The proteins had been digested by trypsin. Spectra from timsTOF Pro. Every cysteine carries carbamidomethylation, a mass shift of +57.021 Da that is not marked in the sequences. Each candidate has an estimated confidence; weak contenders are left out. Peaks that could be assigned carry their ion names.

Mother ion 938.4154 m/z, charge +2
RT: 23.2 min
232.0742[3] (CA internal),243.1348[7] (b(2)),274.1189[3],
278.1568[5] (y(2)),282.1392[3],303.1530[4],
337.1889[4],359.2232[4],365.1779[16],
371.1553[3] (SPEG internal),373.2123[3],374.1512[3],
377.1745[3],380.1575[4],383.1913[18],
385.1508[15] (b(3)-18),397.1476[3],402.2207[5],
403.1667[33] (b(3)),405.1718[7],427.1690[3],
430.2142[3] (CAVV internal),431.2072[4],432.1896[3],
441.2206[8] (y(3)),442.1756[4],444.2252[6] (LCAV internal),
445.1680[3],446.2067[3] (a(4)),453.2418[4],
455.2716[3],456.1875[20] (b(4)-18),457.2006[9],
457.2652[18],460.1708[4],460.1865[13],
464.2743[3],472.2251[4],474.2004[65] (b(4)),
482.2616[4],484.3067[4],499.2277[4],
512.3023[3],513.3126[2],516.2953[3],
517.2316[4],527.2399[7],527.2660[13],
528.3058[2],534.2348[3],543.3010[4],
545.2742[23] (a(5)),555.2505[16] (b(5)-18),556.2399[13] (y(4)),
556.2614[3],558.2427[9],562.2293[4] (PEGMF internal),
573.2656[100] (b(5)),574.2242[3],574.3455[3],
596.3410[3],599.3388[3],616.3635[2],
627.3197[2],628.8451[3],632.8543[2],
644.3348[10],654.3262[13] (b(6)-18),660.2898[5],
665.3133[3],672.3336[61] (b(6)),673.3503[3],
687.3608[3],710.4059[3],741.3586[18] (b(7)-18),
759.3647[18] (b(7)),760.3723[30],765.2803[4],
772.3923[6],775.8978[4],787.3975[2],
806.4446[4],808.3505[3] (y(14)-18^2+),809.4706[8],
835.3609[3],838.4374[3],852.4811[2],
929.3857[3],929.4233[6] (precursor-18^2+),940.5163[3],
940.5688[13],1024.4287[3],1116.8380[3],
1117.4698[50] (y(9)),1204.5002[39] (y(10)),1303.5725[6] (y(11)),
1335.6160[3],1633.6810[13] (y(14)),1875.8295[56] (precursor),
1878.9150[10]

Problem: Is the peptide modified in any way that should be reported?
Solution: Modifications to report: none.

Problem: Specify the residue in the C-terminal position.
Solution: Residue: lysine (K).

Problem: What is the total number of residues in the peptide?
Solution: A total of 16 residues.

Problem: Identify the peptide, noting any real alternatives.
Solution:
1) ELCAVVSPEGMFDYMK, confident, 99%

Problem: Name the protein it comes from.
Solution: ADP-L-glycero-D-manno-heptose-6-epimerase (hldD, B2UQ57), residues 46 to 61.